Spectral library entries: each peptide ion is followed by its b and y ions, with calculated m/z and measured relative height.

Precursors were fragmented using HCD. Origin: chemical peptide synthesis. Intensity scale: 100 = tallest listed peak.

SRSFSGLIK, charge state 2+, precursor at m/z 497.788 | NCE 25
147.11 71 y1
244.14 3 b2
260.20 29 y2
311.65 1 b6++
331.17 1 b3
368.19 11 b7++
373.28 2 y3
424.73 3 b8++
430.30 2 y4
454.27 1 y8++
478.24 2 b4
517.33 4 y5
565.27 2 b5
622.29 19 b6
664.40 2 y6
735.38 100 b7
751.43 10 y7
848.46 85 b8

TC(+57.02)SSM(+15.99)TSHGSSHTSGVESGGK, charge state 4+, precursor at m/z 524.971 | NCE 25
262.09 19 b2
348.19 2 y4
411.20 4 y9++
426.16 2 b12+++
459.84 4 b13+++
505.57 2 y16+++
554.58 4 y17+++
583.59 11 y18+++
595.28 5 y13++
612.60 100 y19+++
633.32 7 y7
638.74 4 b12++
663.81 5 y14++
665.94 17 y20+++
720.35 10 y8
757.85 3 y16++
821.40 4 y9
831.36 1 y17++

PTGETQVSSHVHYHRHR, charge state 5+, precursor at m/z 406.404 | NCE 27
175.12 18 y1
256.13 18 b3
381.20 28 y8+++
385.17 31 b4
410.21 29 y9+++
439.22 100 y10+++
453.23 32 y6++
472.24 48 y11+++
502.77 22 y7++
571.30 27 y8++
614.81 13 y9++
658.33 54 y10++

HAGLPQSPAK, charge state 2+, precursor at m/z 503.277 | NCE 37
147.11 65 y1
209.10 100 b2
218.15 20 y2
266.12 31 b3
302.66 12 b6++
315.20 70 y3
379.21 73 b4
402.23 39 y4
604.32 15 b6
627.35 84 y6
691.35 21 b7
797.45 35 y8
868.49 44 y9

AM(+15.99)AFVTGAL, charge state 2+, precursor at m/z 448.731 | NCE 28
132.10 100 y1
203.14 25 y2
219.08 12 b2
290.12 15 b3
361.21 5 y4
437.19 13 b4
536.25 7 b5
694.32 23 b7
765.36 6 b8

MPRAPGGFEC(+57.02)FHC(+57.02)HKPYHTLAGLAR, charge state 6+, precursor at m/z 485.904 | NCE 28
175.12 9 y1
180.12 2 y3++
208.63 2 y4++
244.15 3 y5++
246.16 21 y2
300.70 2 y6++
305.66 1 b6++
351.22 1 y7++
359.24 8 y3
366.87 2 y10+++
385.20 2 b3
407.71 2 b8++
416.26 54 y4
419.75 6 y8++
456.24 7 b4
463.21 3 b12+++
472.23 2 b9++
487.30 100 y5
501.28 2 y9++
549.81 23 y10++
554.29 11 y14+++
600.38 17 y6
603.31 10 y15+++
610.31 5 b6
613.85 4 y11++
656.65 29 y16+++
667.33 6 b7
699.67 27 y17+++
701.43 12 y7
737.33 2 b18+++
748.69 3 y18+++
762.40 3 y13++
767.70 5 y19+++
786.71 3 y20+++
814.40 3 b8
838.49 3 y8
1098.61 2 y10

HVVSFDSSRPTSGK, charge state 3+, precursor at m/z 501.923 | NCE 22
147.11 3 y1
204.13 2 y2
237.13 32 b2
336.20 3 b3
410.22 27 y8++
489.27 2 y5
508.25 3 b9++
541.27 4 y10++
584.78 12 y11++
634.32 100 y12++
650.82 3 b12++
679.33 11 b13++
683.85 26 y13++
685.33 10 b6
732.40 2 y7
819.43 2 y8
934.46 1 y9

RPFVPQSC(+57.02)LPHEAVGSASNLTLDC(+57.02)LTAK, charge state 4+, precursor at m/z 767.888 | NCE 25
147.11 7 y1
218.15 7 y2
319.20 16 y3
410.72 4 y7++
432.28 4 y4
461.24 4 y8++
500.30 10 b4
517.78 4 y9++
543.28 5 b9++
588.29 4 b16+++
592.31 19 y5
640.98 4 b18+++
660.34 5 b11++
707.34 67 y6
716.69 24 b20+++
724.86 9 b12++
725.86 5 y14++
750.38 28 b21+++
760.38 24 b13++
775.40 5 y15++
809.91 38 b14++
810.92 15 y16++
820.42 71 y7
838.42 27 b15++
875.44 5 y17++
881.94 20 b16++
917.45 32 b25+++
917.46 32 b17++
921.47 100 y8
960.97 24 b18++
971.48 5 y27+++
972.47 6 b8
992.49 6 y19++
1017.99 67 b19++
1034.56 12 y9
1074.54 14 b20++
1085.56 11 b9

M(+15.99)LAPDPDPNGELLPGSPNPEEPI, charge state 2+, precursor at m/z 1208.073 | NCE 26
132.10 2 y1
229.15 42 y2
261.13 4 b2
332.16 7 b3
358.20 2 y3
544.24 1 b5
584.29 16 y5
756.32 5 b7
795.39 15 y7
882.42 1 y8
939.44 2 y9
967.42 2 b9
1036.49 100 y10
1149.58 9 y11
1153.48 5 b11
1262.66 1 y12
1266.57 9 b12
1379.65 63 b13
1620.76 9 b16
1659.82 2 y16
1831.85 5 b18

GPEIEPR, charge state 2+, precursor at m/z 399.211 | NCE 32
155.08 39 b2
175.12 14 y1
272.17 100 y2
284.12 18 b3
322.17 1 y5++
370.70 13 y6++
397.21 1 b4
401.21 14 y3
514.30 44 y4
526.25 1 b5
643.34 54 y5
740.39 1 y6

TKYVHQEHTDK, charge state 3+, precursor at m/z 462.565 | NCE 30
147.11 24 y1
230.15 27 b2
262.14 7 y2
363.19 12 y3
393.21 8 b3
447.71 64 y7++
497.24 12 y8++
500.25 9 y4
578.77 100 y9++
629.29 17 y5
642.82 22 y10++
757.35 26 y6
894.41 30 y7

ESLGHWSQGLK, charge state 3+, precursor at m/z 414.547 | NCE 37
147.11 89 y1
159.11 1 y3++
217.08 3 b2
260.20 21 y2
317.22 55 y3
445.28 17 y4
456.74 24 y8++
513.28 4 y9++
532.31 70 y5
718.39 100 y6
855.45 3 y7
912.47 6 y8

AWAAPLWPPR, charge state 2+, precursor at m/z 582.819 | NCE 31
175.12 4 y1
258.12 46 b2
272.17 2 y2
329.16 50 b3
369.22 31 y3
383.22 11 y6++
400.20 8 b4
418.74 4 y7++
497.25 1 b5
547.30 1 y9++
555.30 11 y4
610.33 2 b6
668.39 4 y5
765.44 100 y6
796.41 2 b7
836.48 23 y7
907.51 63 y8

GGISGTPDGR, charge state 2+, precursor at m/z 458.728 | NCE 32
115.05 2 b2
175.12 3 y1
228.13 10 b3
232.14 41 y2
273.14 1 y5++
315.17 7 b4
347.17 2 y3
372.19 1 b5
444.22 31 y4
473.24 1 b6
545.27 9 y5
602.29 43 y6
689.32 100 y7
802.41 1 y8